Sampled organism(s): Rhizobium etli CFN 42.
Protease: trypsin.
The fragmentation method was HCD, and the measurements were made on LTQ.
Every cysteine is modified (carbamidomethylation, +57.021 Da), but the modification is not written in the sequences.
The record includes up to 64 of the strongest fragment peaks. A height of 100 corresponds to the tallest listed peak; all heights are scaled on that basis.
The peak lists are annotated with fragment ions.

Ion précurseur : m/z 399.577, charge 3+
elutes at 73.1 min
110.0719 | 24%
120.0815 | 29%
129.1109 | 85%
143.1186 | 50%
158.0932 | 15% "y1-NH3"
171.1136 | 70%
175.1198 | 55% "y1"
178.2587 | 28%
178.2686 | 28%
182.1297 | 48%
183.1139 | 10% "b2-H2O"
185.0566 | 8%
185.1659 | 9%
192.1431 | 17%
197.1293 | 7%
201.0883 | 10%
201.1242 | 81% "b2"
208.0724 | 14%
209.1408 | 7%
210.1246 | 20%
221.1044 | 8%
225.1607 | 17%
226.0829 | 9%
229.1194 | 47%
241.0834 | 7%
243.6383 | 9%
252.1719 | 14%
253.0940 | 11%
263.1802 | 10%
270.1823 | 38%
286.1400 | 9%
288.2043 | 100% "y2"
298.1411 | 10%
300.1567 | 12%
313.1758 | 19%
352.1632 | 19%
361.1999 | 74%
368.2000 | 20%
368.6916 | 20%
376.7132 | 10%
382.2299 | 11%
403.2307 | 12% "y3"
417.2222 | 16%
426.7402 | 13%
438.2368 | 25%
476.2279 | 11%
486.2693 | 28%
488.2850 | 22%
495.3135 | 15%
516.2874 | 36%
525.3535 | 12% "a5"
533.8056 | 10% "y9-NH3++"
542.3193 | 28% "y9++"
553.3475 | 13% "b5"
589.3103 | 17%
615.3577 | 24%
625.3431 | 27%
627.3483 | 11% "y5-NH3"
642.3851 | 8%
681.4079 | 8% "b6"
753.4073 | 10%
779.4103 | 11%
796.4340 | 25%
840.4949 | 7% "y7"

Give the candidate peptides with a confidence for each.
#1 LSRPVQLDLR [0.99]

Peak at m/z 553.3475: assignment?
At m/z 553.3475 the ion is b5, which denotes the first 5 residues (LSRPV), charge 1+.